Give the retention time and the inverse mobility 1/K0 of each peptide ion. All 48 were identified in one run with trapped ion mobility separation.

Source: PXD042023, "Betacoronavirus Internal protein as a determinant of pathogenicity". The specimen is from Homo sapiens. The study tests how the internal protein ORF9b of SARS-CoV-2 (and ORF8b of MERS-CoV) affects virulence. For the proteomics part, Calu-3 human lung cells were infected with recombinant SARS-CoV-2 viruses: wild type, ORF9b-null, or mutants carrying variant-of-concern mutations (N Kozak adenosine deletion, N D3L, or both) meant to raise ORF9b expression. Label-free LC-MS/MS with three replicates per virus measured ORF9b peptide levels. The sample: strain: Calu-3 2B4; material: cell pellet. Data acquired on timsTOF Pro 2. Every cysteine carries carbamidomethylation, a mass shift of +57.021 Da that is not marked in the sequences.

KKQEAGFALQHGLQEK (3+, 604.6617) RT 15.3 min; 1/K0 = 0.891
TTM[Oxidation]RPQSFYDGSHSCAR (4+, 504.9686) RT 13.8 min; 1/K0 = 0.856
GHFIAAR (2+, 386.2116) RT 7.4 min; 1/K0 = 0.751
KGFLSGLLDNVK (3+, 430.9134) RT 41.1 min; 1/K0 = 0.778
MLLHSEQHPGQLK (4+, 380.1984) RT 15.8 min; 1/K0 = 0.771
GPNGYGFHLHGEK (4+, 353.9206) RT 16.0 min; 1/K0 = 0.718
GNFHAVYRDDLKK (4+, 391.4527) RT 13.6 min; 1/K0 = 0.738
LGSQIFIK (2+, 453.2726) RT 29.4 min; 1/K0 = 0.817
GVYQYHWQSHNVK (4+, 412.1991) RT 17.4 min; 1/K0 = 0.750
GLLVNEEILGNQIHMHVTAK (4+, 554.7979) RT 39.6 min; 1/K0 = 0.836
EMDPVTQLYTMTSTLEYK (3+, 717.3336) RT 52.3 min; 1/K0 = 0.930
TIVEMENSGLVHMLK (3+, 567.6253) RT 39.8 min; 1/K0 = 0.889
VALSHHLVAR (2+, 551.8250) RT 12.7 min; 1/K0 = 0.906
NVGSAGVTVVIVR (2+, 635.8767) RT 33.4 min; 1/K0 = 1.008
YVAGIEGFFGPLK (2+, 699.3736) RT 47.8 min; 1/K0 = 0.970
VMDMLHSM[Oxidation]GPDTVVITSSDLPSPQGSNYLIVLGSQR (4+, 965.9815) RT 49.9 min; 1/K0 = 1.110
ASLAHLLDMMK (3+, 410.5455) RT 42.3 min; 1/K0 = 0.784
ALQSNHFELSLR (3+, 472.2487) RT 30.9 min; 1/K0 = 0.833
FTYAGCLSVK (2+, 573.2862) RT 30.5 min; 1/K0 = 0.906
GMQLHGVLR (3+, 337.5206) RT 20.6 min; 1/K0 = 0.721
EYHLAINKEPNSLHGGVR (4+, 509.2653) RT 21.6 min; 1/K0 = 0.833
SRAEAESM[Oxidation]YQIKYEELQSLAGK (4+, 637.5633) RT 34.1 min; 1/K0 = 0.902
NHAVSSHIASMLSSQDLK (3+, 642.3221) RT 28.0 min; 1/K0 = 0.937
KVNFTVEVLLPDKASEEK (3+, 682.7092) RT 37.0 min; 1/K0 = 0.968
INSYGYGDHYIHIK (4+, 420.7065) RT 25.8 min; 1/K0 = 0.763
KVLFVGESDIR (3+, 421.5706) RT 28.1 min; 1/K0 = 0.768
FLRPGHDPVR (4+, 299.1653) RT 13.7 min; 1/K0 = 0.683
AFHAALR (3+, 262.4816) RT 11.6 min; 1/K0 = 0.670
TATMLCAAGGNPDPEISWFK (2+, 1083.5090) RT 46.0 min; 1/K0 = 1.210
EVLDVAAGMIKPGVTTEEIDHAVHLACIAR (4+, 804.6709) RT 47.3 min; 1/K0 = 1.051
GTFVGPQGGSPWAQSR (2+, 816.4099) RT 32.4 min; 1/K0 = 1.058
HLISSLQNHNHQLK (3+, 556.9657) RT 13.7 min; 1/K0 = 0.830
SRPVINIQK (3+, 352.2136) RT 15.1 min; 1/K0 = 0.676
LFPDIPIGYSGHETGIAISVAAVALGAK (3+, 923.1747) RT 53.0 min; 1/K0 = 1.077
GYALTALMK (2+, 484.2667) RT 35.2 min; 1/K0 = 0.841
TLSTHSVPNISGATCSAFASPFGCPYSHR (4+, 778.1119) RT 39.3 min; 1/K0 = 1.049
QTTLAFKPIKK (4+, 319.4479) RT 16.9 min; 1/K0 = 0.703
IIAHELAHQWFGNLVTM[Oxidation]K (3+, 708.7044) RT 39.5 min; 1/K0 = 0.909
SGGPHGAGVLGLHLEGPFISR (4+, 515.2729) RT 40.2 min; 1/K0 = 0.879
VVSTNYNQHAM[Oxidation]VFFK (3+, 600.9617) RT 28.1 min; 1/K0 = 0.904
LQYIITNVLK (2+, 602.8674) RT 41.7 min; 1/K0 = 0.973
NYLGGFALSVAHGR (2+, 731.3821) RT 36.4 min; 1/K0 = 1.071
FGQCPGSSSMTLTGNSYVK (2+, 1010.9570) RT 33.2 min; 1/K0 = 1.160
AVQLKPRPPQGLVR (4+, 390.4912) RT 22.2 min; 1/K0 = 0.803
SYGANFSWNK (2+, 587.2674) RT 29.1 min; 1/K0 = 0.912
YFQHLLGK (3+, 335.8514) RT 24.0 min; 1/K0 = 0.749
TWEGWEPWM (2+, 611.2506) RT 52.4 min; 1/K0 = 0.888
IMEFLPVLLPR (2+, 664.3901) RT 52.6 min; 1/K0 = 0.962